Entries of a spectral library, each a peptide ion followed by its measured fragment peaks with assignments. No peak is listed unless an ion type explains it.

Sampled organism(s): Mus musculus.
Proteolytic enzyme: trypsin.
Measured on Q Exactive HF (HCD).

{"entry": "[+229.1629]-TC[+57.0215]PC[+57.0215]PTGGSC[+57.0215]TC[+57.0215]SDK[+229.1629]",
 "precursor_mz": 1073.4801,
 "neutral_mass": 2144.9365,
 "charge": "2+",
 "mzs": [230.170, 303.223, 331.217, 376.275, 418.120, 463.254, 491.250, 491.303, 578.336, 720.337, 748.332, 839.413, 1200.515, 1398.617],
 "intensities": [100, 12, 35, 50, 5, 22, 22, 5, 5, 15, 6, 6, 5, 15],
 "ann": ["cleaved tag", "a1+", "b1+", "y1+", "internal C[+57.0215]PC[+57.0215]", "a2+", "b2+", "y2+", "y3+", "a4+", "b4+", "y5+", "y9+", "y11+"]}
Match probability: 0.99